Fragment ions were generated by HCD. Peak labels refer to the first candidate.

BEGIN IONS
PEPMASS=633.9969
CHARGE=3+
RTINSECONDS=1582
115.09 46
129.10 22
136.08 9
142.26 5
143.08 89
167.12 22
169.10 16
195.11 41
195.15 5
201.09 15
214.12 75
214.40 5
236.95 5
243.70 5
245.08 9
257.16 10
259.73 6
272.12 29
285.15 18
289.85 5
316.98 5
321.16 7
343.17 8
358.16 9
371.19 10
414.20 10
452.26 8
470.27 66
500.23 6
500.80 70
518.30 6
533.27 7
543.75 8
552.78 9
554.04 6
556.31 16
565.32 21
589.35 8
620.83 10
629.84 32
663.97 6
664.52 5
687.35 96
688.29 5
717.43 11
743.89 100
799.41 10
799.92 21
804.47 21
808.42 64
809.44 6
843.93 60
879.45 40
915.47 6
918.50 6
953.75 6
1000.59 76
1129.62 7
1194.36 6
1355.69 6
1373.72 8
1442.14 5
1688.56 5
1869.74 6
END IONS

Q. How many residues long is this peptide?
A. 18 residues long.

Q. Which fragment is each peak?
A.
mz,ion
518.30,y4
589.35,y5
717.43,y6
804.47,y7
1000.59,y9
500.80,y9²⁺
1129.62,y10
565.32,y10²⁺
629.84,y11²⁺
687.35,y12²⁺
743.89,y13²⁺
808.42,y14²⁺
843.93,y15²⁺
879.45,y16²⁺
143.08,b2
214.12,b3
285.15,b4
414.20,b5
556.31,y10-H2O²⁺
620.83,y11-H2O²⁺
1355.69,y12-H2O
799.41,y14-H2O²⁺
115.09,a2
257.16,a4
201.09,internal AE
245.08,internal DE
272.12,internal AAE
358.16,internal EID

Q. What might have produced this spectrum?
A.
1. AAAAEIDEEPVSKAKQSR: firm

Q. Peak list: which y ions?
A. y4, y5, y6, y7, y9, y10, y11, y12, y13, y14, y15 and y16.

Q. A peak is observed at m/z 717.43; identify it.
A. m/z 717.43, ion y6, the last 6 residues (KAKQSR), charge 1+.

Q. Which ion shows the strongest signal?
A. m/z 743.89 is labelled y13²⁺, which refers to the last 13 residues (IDEEPVSKAKQSR), charge 2+.

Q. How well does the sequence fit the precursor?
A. The calculated m/z is 633.9972, so the error is -0.5 ppm.